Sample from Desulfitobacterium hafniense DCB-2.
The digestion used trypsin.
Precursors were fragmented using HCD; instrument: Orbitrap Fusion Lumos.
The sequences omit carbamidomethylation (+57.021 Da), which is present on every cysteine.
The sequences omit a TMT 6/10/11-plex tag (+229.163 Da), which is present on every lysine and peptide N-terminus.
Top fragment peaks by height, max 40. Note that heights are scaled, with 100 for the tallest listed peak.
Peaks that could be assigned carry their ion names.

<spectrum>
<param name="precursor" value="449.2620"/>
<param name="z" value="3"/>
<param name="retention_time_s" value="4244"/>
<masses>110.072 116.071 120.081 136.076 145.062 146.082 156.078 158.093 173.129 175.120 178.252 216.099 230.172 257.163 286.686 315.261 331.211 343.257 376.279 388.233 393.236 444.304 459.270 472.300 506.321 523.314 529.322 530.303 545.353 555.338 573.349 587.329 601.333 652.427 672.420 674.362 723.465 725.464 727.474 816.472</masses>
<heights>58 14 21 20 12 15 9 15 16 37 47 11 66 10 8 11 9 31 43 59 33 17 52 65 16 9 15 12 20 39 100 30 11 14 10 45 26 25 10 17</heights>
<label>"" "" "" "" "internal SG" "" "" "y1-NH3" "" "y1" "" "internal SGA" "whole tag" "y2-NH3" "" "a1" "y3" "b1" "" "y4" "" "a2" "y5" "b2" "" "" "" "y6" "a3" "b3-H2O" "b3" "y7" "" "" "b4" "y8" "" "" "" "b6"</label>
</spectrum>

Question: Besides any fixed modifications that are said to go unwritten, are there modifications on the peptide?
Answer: No, nothing to report.

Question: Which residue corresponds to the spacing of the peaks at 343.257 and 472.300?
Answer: The observed gap, 129.043, agrees with the residue mass of glutamate (E), 129.043.

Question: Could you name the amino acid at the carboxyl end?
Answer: R, arginine.

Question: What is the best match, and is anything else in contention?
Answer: LETVSGAAGGVR
P(correct): 0.99
Alternatives: none close

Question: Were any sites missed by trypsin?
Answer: It has none.

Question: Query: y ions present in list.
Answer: y1, y3, y4, y5, y6, y7 and y8.

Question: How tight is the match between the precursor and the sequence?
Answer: The calculated m/z equals 449.2594; accordingly, the error equals +5.8 ppm.

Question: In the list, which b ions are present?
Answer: b1, b2, b3, b4 and b6.